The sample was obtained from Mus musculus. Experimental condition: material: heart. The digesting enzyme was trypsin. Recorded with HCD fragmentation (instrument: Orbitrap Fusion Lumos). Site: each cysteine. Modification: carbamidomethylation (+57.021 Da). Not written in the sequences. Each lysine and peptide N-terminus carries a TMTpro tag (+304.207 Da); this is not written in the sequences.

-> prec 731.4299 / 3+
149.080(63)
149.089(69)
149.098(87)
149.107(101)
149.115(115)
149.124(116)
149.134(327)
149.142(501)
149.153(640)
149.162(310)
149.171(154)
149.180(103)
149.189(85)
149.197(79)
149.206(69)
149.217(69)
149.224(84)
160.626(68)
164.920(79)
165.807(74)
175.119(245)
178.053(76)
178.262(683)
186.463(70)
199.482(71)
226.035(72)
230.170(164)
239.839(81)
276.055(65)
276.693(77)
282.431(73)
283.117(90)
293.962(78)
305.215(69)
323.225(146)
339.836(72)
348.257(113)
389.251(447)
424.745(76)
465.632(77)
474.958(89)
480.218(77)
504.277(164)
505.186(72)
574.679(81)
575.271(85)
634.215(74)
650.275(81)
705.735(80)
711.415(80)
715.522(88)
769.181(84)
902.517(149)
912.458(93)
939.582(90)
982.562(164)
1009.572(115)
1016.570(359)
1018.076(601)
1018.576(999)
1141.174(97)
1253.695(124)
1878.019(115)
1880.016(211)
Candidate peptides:
1. SKDKTSEDTIR (0.90)
Chemical formula: C75[13C]21H165N19[15N]6O31
Precursor mass error: +2.2 ppm
Cleavages seen: 4 of 10
Organism: Mus musculus
Precursor neutral mass: 2191.268 Da
Fragment matches:
149.080(63) ?
149.089(69) ?
149.098(87) ?
149.107(101) ?
149.115(115) ?
149.124(116) ?
149.134(327) ?
149.142(501) ?
149.153(640) ?
149.162(310) ?
149.171(154) ?
149.180(103) ?
149.189(85) ?
149.197(79) ?
149.206(69) ?
149.217(69) ?
149.224(84) ?
160.626(68) ?
164.920(79) ?
165.807(74) ?
175.119(245) y1
178.053(76) ?
178.262(683) ?
186.463(70) ?
199.482(71) ?
226.035(72) ?
230.170(164) ?
239.839(81) ?
276.055(65) ?
276.693(77) ?
282.431(73) ?
283.117(90) ?
293.962(78) ?
305.215(69) cleaved tag
323.225(146) ?
339.836(72) ?
348.257(113) ?
389.251(447) y3
424.745(76) ?
465.632(77) ?
474.958(89) ?
480.218(77) ?
504.277(164) y4
505.186(72) ?
574.679(81) ?
575.271(85) ?
634.215(74) ?
650.275(81) ?
705.735(80) ?
711.415(80) ?
715.522(88) ?
769.181(84) ?
902.517(149) b8++
912.458(93) ?
939.582(90) b3
982.562(164) ?
1009.572(115) b10++
1016.570(359) ?
1018.076(601) ?
1018.576(999) ?
1141.174(97) ?
1253.695(124) y8
1878.019(115) ?
1880.016(211) ?